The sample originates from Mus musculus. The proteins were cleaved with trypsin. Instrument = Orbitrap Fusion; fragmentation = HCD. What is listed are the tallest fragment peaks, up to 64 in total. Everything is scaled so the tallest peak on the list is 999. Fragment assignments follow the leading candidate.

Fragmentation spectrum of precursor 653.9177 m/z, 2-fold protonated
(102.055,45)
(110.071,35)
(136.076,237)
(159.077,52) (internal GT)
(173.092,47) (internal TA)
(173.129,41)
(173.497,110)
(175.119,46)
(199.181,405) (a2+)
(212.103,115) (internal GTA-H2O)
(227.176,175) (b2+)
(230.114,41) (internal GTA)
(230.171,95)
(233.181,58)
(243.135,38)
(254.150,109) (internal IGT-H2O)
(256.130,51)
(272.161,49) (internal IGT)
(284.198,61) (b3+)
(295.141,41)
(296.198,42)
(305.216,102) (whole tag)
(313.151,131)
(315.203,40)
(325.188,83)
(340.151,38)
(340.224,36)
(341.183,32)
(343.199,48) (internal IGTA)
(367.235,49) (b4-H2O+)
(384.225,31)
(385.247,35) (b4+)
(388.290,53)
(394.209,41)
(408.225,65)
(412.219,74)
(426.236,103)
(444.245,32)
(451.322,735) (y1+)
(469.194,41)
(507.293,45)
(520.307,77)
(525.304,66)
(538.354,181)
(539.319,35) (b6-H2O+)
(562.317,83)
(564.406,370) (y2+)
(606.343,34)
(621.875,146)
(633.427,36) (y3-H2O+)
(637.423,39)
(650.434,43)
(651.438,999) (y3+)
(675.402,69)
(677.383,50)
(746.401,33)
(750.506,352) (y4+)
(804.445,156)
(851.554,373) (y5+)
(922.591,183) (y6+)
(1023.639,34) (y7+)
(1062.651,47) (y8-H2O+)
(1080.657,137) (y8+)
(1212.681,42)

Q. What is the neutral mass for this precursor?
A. Multiplying (m/z − 1.00728) by 2 gives a neutral mass of 1305.821 Da.

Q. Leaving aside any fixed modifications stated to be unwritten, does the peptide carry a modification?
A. Yes, namely a TMTpro tag on K10.

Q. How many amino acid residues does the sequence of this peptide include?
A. Residue count: 10.

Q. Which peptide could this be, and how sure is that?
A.
  LIGTATVSLK[TMTpro]: 0.99

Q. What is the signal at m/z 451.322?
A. You are looking at y1+ at m/z 451.322, which corresponds to the last residue (K), charge 1+.

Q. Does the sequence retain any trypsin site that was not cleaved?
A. Count: 0.

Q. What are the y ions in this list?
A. y1, y2, y3, y4, y5, y6, y7 and y8.